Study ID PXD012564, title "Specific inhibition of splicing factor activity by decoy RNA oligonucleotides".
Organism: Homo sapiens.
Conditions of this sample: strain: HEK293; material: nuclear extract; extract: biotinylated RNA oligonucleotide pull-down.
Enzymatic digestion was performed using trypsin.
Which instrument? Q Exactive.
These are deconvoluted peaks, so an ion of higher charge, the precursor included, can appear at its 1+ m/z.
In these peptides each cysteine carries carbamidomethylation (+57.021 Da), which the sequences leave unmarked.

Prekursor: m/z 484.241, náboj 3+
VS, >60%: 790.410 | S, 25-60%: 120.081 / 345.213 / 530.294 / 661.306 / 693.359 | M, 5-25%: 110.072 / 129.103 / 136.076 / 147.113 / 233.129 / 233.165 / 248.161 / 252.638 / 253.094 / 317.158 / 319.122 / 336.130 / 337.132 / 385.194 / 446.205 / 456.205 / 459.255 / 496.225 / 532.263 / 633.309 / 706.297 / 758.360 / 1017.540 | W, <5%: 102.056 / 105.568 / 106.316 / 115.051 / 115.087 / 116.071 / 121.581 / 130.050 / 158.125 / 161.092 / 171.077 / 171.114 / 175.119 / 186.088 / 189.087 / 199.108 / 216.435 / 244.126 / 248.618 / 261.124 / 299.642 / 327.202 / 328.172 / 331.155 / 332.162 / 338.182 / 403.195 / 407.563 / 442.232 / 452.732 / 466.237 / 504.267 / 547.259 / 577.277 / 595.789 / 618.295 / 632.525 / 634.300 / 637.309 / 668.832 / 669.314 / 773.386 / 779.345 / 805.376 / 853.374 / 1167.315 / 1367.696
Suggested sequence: GGNRFEPYANPTK - secure, 99%
Modified residues: none; Formula: C64H95N19O20; Precursor neutral mass: 1449.701 Da; Stretches of unproven order: N3-R4
Interpreted peaks: 102.056 imm. E, 115.051 b2, 116.071 y2-NH3²⁺, 120.081 imm. F, 129.103 y1-H2O, 136.076 imm. Y, 147.113 y1, 171.114 internal-PT-CO, 186.088 internal-AN, 199.108 internal-PT, 233.129 internal-PY-CO, 248.161 y2, 261.124 internal-PY, 327.202 y3-H2O, 328.172 internal-GNR, 331.155 b6²⁺, 332.162 internal-PYA, 345.213 y3, 385.194 b4, 442.232 y4-NH3, 446.205 internal-PYAN, 459.255 y4, 504.267 a5, 530.294 y5, 532.263 b5, 547.259 internal-NRFE, 633.309 a6, 661.306 b6, 668.832 y11²⁺, 693.359 y6, 758.360 b7, 773.386 y7-NH3, 790.410 y7